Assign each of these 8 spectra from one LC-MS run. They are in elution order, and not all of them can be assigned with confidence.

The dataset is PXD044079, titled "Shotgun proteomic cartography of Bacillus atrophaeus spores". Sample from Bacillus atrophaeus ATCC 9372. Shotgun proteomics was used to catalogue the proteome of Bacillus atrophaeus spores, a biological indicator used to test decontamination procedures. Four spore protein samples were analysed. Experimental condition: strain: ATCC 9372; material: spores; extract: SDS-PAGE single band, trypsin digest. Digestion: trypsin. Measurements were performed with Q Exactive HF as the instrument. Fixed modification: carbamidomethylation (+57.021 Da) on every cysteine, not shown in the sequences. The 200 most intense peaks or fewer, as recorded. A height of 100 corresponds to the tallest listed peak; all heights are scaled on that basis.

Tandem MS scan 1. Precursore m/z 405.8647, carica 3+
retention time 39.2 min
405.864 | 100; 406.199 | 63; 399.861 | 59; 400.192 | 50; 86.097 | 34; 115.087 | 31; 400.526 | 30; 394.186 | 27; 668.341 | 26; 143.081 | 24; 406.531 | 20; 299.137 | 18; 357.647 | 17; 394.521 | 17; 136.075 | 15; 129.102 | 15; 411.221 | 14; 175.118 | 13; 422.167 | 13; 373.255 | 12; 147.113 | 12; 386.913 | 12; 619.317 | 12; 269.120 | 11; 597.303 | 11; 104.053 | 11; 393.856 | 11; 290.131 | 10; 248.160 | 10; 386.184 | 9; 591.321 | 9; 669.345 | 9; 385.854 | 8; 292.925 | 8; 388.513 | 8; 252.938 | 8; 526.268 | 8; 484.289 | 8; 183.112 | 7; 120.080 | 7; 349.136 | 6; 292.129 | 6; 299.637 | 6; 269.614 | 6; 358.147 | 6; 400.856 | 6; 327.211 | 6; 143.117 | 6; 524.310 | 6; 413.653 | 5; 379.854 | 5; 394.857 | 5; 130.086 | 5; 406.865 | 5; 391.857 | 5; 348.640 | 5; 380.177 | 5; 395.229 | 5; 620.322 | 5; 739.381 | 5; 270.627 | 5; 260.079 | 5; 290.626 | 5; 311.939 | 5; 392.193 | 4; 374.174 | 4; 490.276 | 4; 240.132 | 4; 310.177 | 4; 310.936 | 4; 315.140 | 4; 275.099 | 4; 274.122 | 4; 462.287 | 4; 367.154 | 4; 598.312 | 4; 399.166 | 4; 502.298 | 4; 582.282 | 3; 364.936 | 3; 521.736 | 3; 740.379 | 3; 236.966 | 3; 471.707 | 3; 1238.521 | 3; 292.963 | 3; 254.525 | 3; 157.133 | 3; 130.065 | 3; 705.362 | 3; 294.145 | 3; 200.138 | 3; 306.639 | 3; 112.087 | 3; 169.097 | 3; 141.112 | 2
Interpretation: GIRYEGEVVR with a calcium ion in place of two protons (+37.947 Da); the site is not settled (90%)
Annotated peaks: L/I immonium = 86.097, R-NH3 immonium = 112.087, Y immonium = 136.075, a2 = 143.117, y1 = 175.118, y4++ = 270.627, y5-H2O++ = 290.131, y5-NH3++ = 290.626, y5++ = 299.137, y5++ isotope = 299.637, b3 = 327.211, y3 = 373.255, parent-H2O+++ = 399.861, parent-H2O+++ isotope = 400.192, parent-H2O+++ 2nd isotope = 400.526, parent-H2O+++ 3rd isotope = 400.856, parent+++ = 405.864, parent+++ isotope = 406.199, parent+++ 2nd isotope = 406.531, parent+++ 3rd isotope = 406.865, b7-NH3++ = 413.653, b7++ = 422.167, b8++ = 471.707, b4 = 490.276, a5 = 591.321, b5 = 619.317, b5 isotope = 620.322

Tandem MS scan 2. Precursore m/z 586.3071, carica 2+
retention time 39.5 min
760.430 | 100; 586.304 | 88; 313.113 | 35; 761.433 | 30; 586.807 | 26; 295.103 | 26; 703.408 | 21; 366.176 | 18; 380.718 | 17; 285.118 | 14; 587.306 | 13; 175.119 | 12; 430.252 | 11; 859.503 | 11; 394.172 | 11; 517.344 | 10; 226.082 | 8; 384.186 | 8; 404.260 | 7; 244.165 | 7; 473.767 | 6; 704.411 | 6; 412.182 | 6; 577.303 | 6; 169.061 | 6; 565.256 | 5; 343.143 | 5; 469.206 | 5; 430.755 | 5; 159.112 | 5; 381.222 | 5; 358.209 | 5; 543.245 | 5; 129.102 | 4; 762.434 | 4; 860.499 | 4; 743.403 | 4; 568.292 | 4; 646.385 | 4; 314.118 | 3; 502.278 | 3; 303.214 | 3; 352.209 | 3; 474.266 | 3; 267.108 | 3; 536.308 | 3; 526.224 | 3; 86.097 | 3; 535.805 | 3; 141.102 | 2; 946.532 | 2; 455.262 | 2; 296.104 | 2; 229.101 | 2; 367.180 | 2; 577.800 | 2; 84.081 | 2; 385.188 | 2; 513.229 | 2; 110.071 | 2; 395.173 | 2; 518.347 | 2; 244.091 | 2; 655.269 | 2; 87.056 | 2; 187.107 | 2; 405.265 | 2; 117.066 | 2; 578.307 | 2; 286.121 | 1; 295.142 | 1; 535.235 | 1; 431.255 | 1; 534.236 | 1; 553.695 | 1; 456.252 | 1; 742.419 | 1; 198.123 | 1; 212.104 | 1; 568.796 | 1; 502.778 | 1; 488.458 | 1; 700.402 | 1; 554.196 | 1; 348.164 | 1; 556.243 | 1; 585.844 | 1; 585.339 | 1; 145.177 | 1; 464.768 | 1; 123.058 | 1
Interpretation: AN(-17.03)GSVGGEITKR (75%)
Annotated peaks: K-NH3 immonium = 84.081, L/I immonium = 86.097, internal SV-CO = 159.112, b2 = 169.061, y1 = 175.119, internal SV = 187.107, b3 = 226.082, internal GGE = 244.091, a4 = 285.118, a4 isotope = 286.121, b4-H2O = 295.103, b4-H2O isotope = 296.104, y2 = 303.214, b4 = 313.113, b4 isotope = 314.118, y6++ = 352.209, y7++ = 380.718, y7++ isotope = 381.222, a5 = 384.186, a5 isotope = 385.188, b5-H2O = 394.172, b5-H2O isotope = 395.173, y3 = 404.260, y3 isotope = 405.265, b5 = 412.182, y8++ = 430.252, y8++ isotope = 430.755, y8++ 2nd isotope = 431.255, y9-H2O++ = 464.768, b6 = 469.206, y9++ = 473.767, y9++ isotope = 474.266, y10++ = 502.278, y10++ isotope = 502.778, y4 = 517.344, y4 isotope = 518.347, b7 = 526.224, parent-H2O++ = 577.303, parent-H2O++ isotope = 577.800, parent-H2O++ 2nd isotope = 578.307, parent++ = 586.304, parent++ isotope = 586.807, parent++ 2nd isotope = 587.306, y5 = 646.385, b8 = 655.269, y6 = 703.408, y6 isotope = 704.411, y7-H2O = 742.419, y7-NH3 = 743.403, y7 = 760.430, y7 isotope = 761.433, y7 2nd isotope = 762.434, y8 = 859.503, y8 isotope = 860.499, y9 = 946.532

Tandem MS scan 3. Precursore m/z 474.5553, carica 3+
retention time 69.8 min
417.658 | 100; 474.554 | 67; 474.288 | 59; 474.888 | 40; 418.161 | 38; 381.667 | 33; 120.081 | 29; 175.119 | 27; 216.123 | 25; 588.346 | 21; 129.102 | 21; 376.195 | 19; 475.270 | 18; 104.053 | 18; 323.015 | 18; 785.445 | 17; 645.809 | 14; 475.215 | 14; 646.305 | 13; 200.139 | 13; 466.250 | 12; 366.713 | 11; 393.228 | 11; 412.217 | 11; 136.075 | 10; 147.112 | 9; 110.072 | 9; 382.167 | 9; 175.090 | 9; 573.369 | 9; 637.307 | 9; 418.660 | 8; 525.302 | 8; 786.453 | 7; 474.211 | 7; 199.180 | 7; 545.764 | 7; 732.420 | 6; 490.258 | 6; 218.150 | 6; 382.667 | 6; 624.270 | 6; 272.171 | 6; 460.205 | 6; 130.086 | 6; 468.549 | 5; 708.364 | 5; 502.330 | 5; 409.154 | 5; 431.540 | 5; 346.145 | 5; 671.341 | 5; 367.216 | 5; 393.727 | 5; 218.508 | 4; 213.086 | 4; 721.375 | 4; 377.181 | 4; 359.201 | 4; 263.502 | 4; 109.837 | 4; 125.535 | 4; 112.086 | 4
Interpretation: MAEHIVDLVSNR with a calcium ion in place of two protons (+37.947 Da); the site is not settled (40%)
Annotated peaks: M immonium = 104.053, H immonium = 110.072, R-NH3 immonium = 112.086, a2 = 175.090, y1 = 175.119, y3 = 376.195, b7++ = 417.658, b7++ isotope = 418.161, b7++ 2nd isotope = 418.660, parent-H2O+++ = 468.549, parent+++ = 474.554, parent+++ isotope = 474.888, y9++ = 545.764, y5 = 588.346, b11++ = 624.270, y11++ = 645.809, y11++ isotope = 646.305

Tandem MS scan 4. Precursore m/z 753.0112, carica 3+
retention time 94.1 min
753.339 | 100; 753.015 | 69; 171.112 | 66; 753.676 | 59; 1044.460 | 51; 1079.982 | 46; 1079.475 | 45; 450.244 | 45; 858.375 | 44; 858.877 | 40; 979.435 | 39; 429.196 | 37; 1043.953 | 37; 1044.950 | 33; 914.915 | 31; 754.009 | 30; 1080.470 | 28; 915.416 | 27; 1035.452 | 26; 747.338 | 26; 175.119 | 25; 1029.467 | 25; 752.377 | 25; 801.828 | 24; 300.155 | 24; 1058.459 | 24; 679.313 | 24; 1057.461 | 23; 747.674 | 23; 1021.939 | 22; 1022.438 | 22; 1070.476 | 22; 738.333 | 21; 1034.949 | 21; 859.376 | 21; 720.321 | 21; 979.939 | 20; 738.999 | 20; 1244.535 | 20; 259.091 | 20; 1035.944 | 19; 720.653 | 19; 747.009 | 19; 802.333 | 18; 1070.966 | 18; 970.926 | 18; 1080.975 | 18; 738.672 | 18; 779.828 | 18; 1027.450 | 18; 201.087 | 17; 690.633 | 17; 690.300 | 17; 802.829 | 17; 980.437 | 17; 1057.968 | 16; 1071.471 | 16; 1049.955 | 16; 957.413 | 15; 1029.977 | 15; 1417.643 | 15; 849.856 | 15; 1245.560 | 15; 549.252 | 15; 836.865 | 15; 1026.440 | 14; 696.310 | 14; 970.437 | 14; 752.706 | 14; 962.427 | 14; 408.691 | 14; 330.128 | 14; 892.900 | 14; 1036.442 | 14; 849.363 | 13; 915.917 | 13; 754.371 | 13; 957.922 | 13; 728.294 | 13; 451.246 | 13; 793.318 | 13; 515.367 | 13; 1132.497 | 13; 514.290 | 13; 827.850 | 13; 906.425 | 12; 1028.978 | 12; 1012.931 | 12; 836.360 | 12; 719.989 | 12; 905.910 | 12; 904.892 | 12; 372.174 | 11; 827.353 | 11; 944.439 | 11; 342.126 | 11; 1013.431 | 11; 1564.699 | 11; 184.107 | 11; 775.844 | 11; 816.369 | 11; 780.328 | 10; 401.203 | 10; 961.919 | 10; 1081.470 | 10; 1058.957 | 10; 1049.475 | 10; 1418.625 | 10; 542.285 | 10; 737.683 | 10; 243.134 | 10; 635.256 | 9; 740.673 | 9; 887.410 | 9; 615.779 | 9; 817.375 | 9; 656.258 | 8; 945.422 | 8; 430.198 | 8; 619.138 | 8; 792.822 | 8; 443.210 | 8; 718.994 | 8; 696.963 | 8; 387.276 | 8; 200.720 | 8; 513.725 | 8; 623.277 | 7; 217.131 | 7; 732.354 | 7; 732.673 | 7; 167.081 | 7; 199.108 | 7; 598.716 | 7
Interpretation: VAEEIIFGEVSTGAHNDFQR with a calcium ion in place of two protons (+37.947 Da) (unlocalised) (90%)
Annotated peaks: b2 = 171.112, y1 = 175.119, internal AE = 201.087, internal EI = 243.134, internal EE = 259.091, b3 = 300.155, internal AEE = 330.128, internal EEI = 372.174, a4 = 401.203, y6++ = 408.691, b4 = 429.196, b4 isotope = 430.198, internal AEEI = 443.210, y3 = 450.244, y3 isotope = 451.246, b5 = 542.285, y5 = 679.313, y18+++ = 696.310, y19+++ = 719.989, y19+++ isotope = 720.321, y19+++ 2nd isotope = 720.653, y13++ = 728.294, parent-H2O+++ = 747.009, parent-H2O+++ isotope = 747.338, parent-H2O+++ 2nd isotope = 747.674, y14-H2O++ = 792.822, y14-NH3++ = 793.318, y14++ = 801.828, y14++ isotope = 802.333, y14++ 2nd isotope = 802.829, y6 = 816.369, y6 isotope = 817.375, y15-H2O++ = 849.363, y15++ = 858.375, y15++ isotope = 858.877, y15++ 2nd isotope = 859.376, y7 = 887.410, y16-H2O++ = 905.910, y16++ = 914.915, y16++ isotope = 915.416, y16++ 2nd isotope = 915.917, y8 = 944.439, y17-H2O++ = 970.437, y17-NH3++ = 970.926, y17++ = 979.435, y17++ isotope = 979.939, y17++ 2nd isotope = 980.437, b9 = 1026.440, y9-H2O = 1027.450, y18-H2O++ = 1034.949, y18-H2O++ isotope = 1035.452, y18++ = 1043.953, y18++ isotope = 1044.460, y19-H2O++ = 1070.476, y19++ = 1079.475, y19++ isotope = 1079.982, y10 = 1132.497

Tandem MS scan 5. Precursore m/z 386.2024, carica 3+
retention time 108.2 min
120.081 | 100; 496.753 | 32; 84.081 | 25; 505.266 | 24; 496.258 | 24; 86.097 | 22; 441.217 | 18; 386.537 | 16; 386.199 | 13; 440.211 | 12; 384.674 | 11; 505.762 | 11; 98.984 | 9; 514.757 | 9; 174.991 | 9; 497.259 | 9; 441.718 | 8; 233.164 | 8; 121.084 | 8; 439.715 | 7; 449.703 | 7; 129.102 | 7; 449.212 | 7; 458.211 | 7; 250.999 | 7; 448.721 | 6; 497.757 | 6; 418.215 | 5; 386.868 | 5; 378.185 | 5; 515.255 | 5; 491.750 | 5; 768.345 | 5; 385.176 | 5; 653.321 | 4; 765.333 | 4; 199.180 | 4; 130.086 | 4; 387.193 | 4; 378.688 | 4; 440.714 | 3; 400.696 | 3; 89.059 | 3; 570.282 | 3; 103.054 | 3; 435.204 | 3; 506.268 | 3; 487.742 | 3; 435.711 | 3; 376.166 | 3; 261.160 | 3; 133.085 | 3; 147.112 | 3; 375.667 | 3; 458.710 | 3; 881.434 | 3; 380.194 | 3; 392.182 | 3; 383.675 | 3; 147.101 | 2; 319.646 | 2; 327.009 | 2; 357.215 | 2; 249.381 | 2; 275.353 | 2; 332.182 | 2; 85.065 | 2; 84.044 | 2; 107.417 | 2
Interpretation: FLIELENLK + a calcium ion in place of two protons (+37.947 Da) (site open) (90%)
Annotated peaks: E-H2O immonium = 84.044, K-NH3 immonium = 84.081, L/I immonium = 86.097, F immonium = 120.081, F immonium isotope = 121.084, y1-H2O = 129.102, y1-NH3 = 130.086, y1 = 147.112, a2 = 233.164, b2 = 261.160, y3-NH3 = 357.215, y6++ = 392.182, y7-H2O++ = 439.715, y7-NH3++ = 440.211, y7-NH3++ isotope = 440.714, y7++ = 448.721, y8-H2O++ = 496.258, y8-NH3++ = 496.753, y8-NH3++ isotope = 497.259, y8-NH3++ 2nd isotope = 497.757, y8++ = 505.266

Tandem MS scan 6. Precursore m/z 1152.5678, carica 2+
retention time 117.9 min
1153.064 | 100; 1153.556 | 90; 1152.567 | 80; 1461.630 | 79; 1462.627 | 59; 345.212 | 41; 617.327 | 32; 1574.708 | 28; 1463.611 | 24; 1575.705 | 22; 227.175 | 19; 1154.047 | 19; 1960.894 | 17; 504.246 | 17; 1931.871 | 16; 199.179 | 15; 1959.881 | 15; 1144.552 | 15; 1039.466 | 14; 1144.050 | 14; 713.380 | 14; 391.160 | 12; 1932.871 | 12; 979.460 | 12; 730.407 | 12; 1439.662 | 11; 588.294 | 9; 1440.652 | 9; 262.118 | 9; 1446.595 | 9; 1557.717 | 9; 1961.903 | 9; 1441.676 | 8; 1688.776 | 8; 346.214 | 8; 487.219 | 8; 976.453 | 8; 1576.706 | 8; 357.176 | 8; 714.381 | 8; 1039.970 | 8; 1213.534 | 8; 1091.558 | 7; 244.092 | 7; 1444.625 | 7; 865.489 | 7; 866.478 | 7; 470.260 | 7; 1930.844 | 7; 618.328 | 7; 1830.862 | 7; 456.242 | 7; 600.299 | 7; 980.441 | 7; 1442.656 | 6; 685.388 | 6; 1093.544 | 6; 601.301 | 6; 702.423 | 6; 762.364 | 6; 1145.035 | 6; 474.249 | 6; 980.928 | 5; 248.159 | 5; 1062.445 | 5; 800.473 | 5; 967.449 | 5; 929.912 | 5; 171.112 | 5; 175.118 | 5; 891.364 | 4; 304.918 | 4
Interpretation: LIFNEILPESFPYMNEPTK + a sodium ion in place of a proton (+21.982 Da) (site open) (90%)
Annotated peaks: a2 = 199.179, b2 = 227.175, internal NE = 244.092, y2 = 248.159, internal FN = 262.118, y3 = 345.212, y3 isotope = 346.214, internal NEI = 357.176, internal FNE = 391.160, y4-H2O = 456.242, internal NEIL = 470.260, y4 = 474.249, y5 = 588.294, b5-NH3 = 600.299, b5 = 617.327, b5 isotope = 618.328, b6-NH3 = 713.380, b6-NH3 isotope = 714.381, b6 = 730.407, y8 = 979.460, y17++ = 1039.466, y17++ isotope = 1039.970, b9 = 1091.558, parent-NH3++ = 1144.050, parent-NH3++ isotope = 1144.552, y10 = 1213.534, y12-NH3 = 1444.625, y12 = 1461.630, y12 isotope = 1462.627, y13-NH3 = 1557.717, y13 = 1574.708, y13 isotope = 1575.705, y13 2nd isotope = 1576.706, b15 = 1830.862, y16 = 1930.844, b16 = 1959.881, b16 isotope = 1960.894, b16 2nd isotope = 1961.903

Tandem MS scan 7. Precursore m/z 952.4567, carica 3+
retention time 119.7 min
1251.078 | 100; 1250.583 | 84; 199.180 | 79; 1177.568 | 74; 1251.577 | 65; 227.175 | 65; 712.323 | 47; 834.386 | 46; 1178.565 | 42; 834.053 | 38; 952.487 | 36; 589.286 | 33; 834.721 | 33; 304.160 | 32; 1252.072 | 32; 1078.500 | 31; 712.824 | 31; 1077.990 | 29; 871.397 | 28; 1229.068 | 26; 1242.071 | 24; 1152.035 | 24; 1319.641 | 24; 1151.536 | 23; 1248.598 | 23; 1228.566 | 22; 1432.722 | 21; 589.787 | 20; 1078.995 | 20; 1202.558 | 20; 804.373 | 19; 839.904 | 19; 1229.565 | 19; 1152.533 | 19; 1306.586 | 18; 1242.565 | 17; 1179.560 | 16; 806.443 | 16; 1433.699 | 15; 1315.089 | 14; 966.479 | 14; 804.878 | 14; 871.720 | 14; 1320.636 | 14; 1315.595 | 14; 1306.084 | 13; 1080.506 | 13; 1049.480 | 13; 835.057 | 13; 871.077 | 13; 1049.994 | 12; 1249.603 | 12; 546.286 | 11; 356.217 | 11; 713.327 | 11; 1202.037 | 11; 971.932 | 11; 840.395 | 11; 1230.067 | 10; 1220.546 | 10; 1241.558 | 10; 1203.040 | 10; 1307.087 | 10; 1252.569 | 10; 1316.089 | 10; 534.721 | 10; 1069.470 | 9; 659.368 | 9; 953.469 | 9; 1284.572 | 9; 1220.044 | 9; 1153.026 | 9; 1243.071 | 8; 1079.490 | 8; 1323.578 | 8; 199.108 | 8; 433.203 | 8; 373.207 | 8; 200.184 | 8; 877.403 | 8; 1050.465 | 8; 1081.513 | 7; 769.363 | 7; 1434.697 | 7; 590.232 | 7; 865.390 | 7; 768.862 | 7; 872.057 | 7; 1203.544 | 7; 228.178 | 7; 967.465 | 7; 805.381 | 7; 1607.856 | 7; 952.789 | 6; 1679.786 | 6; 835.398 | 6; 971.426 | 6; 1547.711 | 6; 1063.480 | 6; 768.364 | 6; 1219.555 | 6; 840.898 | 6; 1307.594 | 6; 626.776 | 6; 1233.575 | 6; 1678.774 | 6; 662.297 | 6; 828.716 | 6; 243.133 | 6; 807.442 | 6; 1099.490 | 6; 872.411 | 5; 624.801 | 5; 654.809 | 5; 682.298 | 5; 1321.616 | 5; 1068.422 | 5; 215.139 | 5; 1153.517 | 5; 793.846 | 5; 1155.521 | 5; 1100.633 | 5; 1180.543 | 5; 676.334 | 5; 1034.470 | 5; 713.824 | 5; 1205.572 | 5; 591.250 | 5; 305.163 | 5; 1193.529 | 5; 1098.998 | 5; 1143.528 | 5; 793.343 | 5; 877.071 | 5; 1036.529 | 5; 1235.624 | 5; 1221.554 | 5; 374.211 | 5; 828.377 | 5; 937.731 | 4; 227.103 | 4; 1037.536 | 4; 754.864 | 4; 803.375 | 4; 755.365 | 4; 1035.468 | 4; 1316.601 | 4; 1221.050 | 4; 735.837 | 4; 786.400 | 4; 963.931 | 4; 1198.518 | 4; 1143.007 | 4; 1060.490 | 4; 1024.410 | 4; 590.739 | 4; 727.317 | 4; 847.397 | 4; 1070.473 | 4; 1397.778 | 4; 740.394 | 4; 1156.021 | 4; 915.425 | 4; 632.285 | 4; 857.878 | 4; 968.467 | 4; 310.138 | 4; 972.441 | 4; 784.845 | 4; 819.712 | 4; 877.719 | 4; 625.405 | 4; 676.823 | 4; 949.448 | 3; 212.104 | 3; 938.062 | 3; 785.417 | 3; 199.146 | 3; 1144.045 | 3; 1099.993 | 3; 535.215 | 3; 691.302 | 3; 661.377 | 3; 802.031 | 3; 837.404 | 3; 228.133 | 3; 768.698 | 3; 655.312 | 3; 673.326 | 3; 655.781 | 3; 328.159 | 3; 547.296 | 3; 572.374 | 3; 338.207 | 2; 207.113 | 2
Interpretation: LLEPTFGGVNLEDIAAPNCFIIEER with a calcium ion in place of two protons (+37.947 Da) (unlocalised) (90%)
Annotated peaks: internal PT = 199.108, a2 = 199.180, a2 isotope = 200.184, internal PN = 212.104, internal LE-CO = 215.139, internal EP = 227.103, b2 = 227.175, internal NL = 228.133, b2 isotope = 228.178, internal LE = 243.133, y2 = 304.160, y2 isotope = 305.163, internal GGVN = 328.159, b3-H2O = 338.207, b3 = 356.217, y3 = 433.203, y4 = 546.286, y9++ = 589.286, y9++ isotope = 589.787, y10++ = 624.801, internal PNCFI = 632.285, y5 = 659.368, b7-H2O = 740.394, y13-NH3++ = 784.845, y13++ = 793.343, y13++ isotope = 793.846, y6 = 806.443, y6 isotope = 807.442, y22+++ = 834.053, y22+++ isotope = 834.386, y22+++ 2nd isotope = 834.721, y22+++ 3rd isotope = 835.057, y14++ = 857.878, y23+++ = 877.071, y23+++ isotope = 877.403, y7-NH3 = 949.448, y7 = 966.479, y16++ = 971.426, y16++ isotope = 971.932, y16++ 2nd isotope = 972.441, y18++ = 1049.480, y8-NH3 = 1063.480, y19-NH3++ = 1069.470, y19++ = 1077.990, y19++ isotope = 1078.500, y19++ 2nd isotope = 1078.995, y19++ 3rd isotope = 1079.490, y8 = 1080.506, y8 isotope = 1081.513, y20-NH3++ = 1143.007, y20++ = 1151.536, y20++ isotope = 1152.035, y20++ 2nd isotope = 1152.533, y20++ 3rd isotope = 1153.026, y9 = 1177.568, y9 isotope = 1178.565, y9 2nd isotope = 1179.560, y21-NH3++ = 1193.529, y21++ = 1202.037, y22-H2O++ = 1241.558, y22-NH3++ = 1242.071, y22-NH3++ isotope = 1242.565, y22-NH3++ 2nd isotope = 1243.071, y10 = 1248.598, y10 isotope = 1249.603, y22++ = 1250.583, y22++ isotope = 1251.078, y22++ 2nd isotope = 1251.577, y22++ 3rd isotope = 1252.072, y23-H2O++ = 1306.084, y23-H2O++ isotope = 1306.586, y23-H2O++ 2nd isotope = 1307.087, y23-H2O++ 3rd isotope = 1307.594, y23++ = 1315.089, y23++ isotope = 1315.595, y23++ 2nd isotope = 1316.089, y23++ 3rd isotope = 1316.601, y11 = 1319.641, y11 isotope = 1320.636, y12 = 1432.722, b16 = 1678.774, b16 isotope = 1679.786

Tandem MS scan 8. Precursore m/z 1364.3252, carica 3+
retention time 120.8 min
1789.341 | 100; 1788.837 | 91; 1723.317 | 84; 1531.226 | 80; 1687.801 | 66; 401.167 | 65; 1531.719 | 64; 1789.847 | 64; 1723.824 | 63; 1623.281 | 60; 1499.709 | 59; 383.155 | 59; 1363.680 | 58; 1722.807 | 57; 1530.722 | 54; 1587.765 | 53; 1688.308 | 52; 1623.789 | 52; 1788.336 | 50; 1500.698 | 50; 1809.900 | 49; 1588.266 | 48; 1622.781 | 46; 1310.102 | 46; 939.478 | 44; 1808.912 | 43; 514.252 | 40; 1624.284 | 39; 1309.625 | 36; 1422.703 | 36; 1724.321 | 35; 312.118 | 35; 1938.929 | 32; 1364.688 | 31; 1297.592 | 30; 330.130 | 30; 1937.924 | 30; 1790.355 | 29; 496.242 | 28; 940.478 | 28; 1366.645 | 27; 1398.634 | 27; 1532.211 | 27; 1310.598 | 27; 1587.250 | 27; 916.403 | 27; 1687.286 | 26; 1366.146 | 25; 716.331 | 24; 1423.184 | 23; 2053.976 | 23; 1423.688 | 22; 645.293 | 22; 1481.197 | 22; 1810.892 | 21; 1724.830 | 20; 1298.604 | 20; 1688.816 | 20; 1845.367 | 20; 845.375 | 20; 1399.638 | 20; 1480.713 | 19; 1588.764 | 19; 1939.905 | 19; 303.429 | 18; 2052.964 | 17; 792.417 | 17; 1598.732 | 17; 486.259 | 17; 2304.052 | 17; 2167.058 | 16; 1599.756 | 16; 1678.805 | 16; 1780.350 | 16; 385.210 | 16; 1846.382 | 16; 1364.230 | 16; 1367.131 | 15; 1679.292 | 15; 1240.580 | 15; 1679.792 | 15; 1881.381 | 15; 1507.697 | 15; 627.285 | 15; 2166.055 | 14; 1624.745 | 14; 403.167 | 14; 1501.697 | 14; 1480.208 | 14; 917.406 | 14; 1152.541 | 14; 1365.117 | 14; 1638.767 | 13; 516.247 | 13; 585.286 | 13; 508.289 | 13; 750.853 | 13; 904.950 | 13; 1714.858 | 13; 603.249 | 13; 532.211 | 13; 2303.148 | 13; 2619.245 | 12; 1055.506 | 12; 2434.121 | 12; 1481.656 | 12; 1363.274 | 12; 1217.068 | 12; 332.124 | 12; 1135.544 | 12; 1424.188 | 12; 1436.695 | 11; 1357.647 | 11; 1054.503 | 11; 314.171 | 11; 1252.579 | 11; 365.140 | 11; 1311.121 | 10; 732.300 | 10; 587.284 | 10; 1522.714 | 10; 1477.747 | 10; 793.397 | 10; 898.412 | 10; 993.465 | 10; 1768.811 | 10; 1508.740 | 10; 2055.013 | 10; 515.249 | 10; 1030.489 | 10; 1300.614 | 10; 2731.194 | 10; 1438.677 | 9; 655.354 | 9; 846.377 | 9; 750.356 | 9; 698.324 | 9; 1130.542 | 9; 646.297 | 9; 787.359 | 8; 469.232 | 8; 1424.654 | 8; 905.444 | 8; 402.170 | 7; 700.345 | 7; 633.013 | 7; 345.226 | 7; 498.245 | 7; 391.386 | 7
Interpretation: EAEAIMAEAITDIIGEEHLDEPLVTTGGEDFHFYAVR via the M+2 peak (99%)
Calculated monoisotopic mass: 4087.9361 Da; Bonds covered: 28 of 36
Annotated peaks: b3-H2O = 312.118, internal EAI = 314.171, b3 = 330.130, y3 = 345.226, b4-H2O = 383.155, internal AEAI = 385.210, b4 = 401.167, b4 isotope = 402.170, internal MAEA = 403.167, a5 = 486.259, b5-H2O = 496.242, y4 = 508.289, b5 = 514.252, b6-H2O = 627.285, b6 = 645.293, b6 isotope = 646.297, y5 = 655.354, b7-H2O = 698.324, b7 = 716.331, y13++ = 750.356, y13++ isotope = 750.853, y6 = 792.417, b8 = 845.375, b8 isotope = 846.377, b9-H2O = 898.412, y16++ = 904.950, y16++ isotope = 905.444, b9 = 916.403, b9 isotope = 917.406, y7 = 939.478, y7 isotope = 940.478, y8 = 1054.503, y8 isotope = 1055.506, b11 = 1130.542, y10 = 1240.580, y11 = 1297.592, y11 isotope = 1298.604, y23-H2O++ = 1300.614, y23++ = 1309.625, parent-H2O+++ = 1357.647, y24++ = 1366.146, y24++ isotope = 1366.645, y12 = 1398.634, y12 isotope = 1399.638, y25++ = 1422.703, y26++ = 1480.208, y26++ isotope = 1480.713, y13-H2O = 1481.656, y13 = 1499.709, y27++ = 1530.722, y27++ isotope = 1531.226, y27++ 2nd isotope = 1531.719, y27++ 3rd isotope = 1532.211, y28++ = 1587.250, y14 = 1598.732, y29++ = 1622.781, y29++ isotope = 1623.281, y29++ 2nd isotope = 1623.789, y29++ 3rd isotope = 1624.284, y30-NH3++ = 1678.805, y30++ = 1687.286, y30++ isotope = 1687.801, y30++ 2nd isotope = 1688.308, y30++ 3rd isotope = 1688.816, y31++ = 1722.807, y31++ isotope = 1723.317, y31++ 2nd isotope = 1723.824, y31++ 3rd isotope = 1724.321, b17-H2O = 1768.811, y32++ = 1788.336, y32++ isotope = 1788.837, y32++ 2nd isotope = 1789.341, y32++ 3rd isotope = 1789.847, y16 = 1808.912, y17 = 1937.924, y17 isotope = 1938.929, y18 = 2052.964, y18 isotope = 2053.976, y19 = 2166.055, y19 isotope = 2167.058, y20 = 2303.148